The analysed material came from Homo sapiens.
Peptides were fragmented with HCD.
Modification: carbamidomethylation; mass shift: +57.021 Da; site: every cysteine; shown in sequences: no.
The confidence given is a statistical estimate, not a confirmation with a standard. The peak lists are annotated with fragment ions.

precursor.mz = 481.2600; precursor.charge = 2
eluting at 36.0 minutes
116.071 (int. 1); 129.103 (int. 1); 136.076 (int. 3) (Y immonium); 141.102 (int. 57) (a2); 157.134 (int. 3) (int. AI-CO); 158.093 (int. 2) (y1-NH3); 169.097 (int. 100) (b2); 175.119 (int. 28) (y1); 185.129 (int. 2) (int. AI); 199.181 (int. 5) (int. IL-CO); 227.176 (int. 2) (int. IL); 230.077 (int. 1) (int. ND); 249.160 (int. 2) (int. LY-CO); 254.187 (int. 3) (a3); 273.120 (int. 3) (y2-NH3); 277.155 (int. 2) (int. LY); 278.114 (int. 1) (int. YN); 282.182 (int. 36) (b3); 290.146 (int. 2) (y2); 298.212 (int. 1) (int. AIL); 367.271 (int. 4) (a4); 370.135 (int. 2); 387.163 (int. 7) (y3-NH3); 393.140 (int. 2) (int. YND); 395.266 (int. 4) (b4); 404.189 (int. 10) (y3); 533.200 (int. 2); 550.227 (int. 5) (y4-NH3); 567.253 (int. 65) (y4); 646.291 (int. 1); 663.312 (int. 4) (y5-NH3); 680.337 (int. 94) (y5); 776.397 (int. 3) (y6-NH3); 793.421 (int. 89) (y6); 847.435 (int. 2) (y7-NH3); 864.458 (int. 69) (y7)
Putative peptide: PAILYNDR
Estimated probability: 0.99
Modified residues: none
Precursor mass error: +2.7 ppm
Species: Homo sapiens